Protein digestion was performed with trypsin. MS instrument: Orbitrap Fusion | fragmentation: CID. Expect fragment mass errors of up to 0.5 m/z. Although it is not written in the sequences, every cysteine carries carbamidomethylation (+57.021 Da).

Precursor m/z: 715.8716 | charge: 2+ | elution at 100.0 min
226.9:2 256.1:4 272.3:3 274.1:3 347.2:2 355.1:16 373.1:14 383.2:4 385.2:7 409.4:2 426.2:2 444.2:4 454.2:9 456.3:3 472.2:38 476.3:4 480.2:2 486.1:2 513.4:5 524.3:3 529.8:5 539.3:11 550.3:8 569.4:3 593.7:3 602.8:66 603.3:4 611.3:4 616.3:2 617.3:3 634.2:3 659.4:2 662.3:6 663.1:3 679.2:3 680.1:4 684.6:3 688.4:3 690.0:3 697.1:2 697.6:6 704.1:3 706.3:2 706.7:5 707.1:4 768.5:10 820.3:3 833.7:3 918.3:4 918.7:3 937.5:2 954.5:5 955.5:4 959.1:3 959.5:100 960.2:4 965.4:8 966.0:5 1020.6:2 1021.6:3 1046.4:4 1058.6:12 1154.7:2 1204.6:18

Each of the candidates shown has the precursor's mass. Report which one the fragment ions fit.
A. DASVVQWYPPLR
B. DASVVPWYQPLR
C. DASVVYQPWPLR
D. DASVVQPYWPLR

Answer: B (DASVVPWYQPLR). How many b and y ions match? 9 for A, 12 for B, 9 for C and 10 for D.

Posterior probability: 99%
Peak labels: b3-H2O = 256.1, b3 = 274.1, b4-H2O = 355.1, b4 = 373.1, y3 = 385.2, a5 = 444.2, b5-H2O = 454.2, b5 = 472.2, y4 = 513.4, y8(2+) = 529.8, b6 = 569.4, y5-NH3 = 659.4, y7 = 959.5, b9 = 1046.4, y8 = 1058.6